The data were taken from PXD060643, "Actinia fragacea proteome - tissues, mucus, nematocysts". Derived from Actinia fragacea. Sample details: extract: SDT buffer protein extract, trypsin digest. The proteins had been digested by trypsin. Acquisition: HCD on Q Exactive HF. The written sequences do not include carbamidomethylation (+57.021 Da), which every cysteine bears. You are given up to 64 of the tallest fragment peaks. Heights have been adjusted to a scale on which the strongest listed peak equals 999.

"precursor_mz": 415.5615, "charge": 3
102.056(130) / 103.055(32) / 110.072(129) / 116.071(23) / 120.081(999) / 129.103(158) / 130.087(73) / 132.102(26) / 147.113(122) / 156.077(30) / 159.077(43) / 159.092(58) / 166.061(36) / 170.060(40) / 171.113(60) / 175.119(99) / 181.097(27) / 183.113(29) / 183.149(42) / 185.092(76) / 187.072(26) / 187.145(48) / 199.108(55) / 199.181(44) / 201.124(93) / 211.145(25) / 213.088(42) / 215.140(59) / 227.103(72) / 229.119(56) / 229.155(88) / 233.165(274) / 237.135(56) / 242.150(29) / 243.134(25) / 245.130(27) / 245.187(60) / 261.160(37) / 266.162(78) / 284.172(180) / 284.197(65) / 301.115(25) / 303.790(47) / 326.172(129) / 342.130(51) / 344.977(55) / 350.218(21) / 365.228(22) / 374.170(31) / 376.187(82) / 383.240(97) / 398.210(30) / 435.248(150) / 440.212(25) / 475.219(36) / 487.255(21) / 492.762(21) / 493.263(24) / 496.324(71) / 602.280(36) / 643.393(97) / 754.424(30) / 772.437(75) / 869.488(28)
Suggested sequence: FIDPEFLVHK (99%)
Modified residues: none
Molecular formula: C61H89N13O15
Calculated monoisotopic mass: 1243.6601 Da
Explained intensity: 74%
Protein match: Glutamate carboxypeptidase 2 (LOC116299245, A0A6P8IDT3)
Measured neutral mass: 1243.663 Da
Assignments:
102.056(130) "E immonium" / 103.055(32) "unassigned" / 110.072(129) "H immonium" / 116.071(23) "unassigned" / 120.081(999) "F immonium" / 129.103(158) "y1-H2O+" / 130.087(73) "y1-NH3+" / 132.102(26) "unassigned" / 147.113(122) "y1+" / 156.077(30) "unassigned" / 159.077(43) "unassigned" / 159.092(58) "unassigned" / 166.061(36) "unassigned" / 170.060(40) "unassigned" / 171.113(60) "unassigned" / 175.119(99) "unassigned" / 181.097(27) "unassigned" / 183.113(29) "unassigned" / 183.149(42) "unassigned" / 185.092(76) "int DP-CO" / 187.072(26) "unassigned" / 187.145(48) "unassigned" / 199.108(55) "int PE-CO" / 199.181(44) "unassigned" / 201.124(93) "int ID-CO" / 211.145(25) "unassigned" / 213.088(42) "int DP" / 215.140(59) "unassigned" / 227.103(72) "int PE" / 229.119(56) "int ID" / 229.155(88) "unassigned" / 233.165(274) "a2+" / 237.135(56) "int VH" / 242.150(29) "unassigned" / 243.134(25) "unassigned" / 245.130(27) "unassigned" / 245.187(60) "unassigned" / 261.160(37) "b2+" / 266.162(78) "y2-H2O+" / 284.172(180) "y2+" / 284.197(65) "unassigned" / 301.115(25) "unassigned" / 303.790(47) "unassigned" / 326.172(129) "int IDP" / 342.130(51) "int DPE" / 344.977(55) "unassigned" / 350.218(21) "int LVH" / 365.228(22) "y3-H2O+" / 374.170(31) "int PEF" / 376.187(82) "b3+" / 383.240(97) "y3+" / 398.210(30) "unassigned" / 435.248(150) "y7++" / 440.212(25) "unassigned" / 475.219(36) "unassigned" / 487.255(21) "int PEFL" / 492.762(21) "y8++" / 493.263(24) "y8++ 13C" / 496.324(71) "y4+" / 602.280(36) "b5+" / 643.393(97) "y5+" / 754.424(30) "y6-H2O+" / 772.437(75) "y6+" / 869.488(28) "y7+"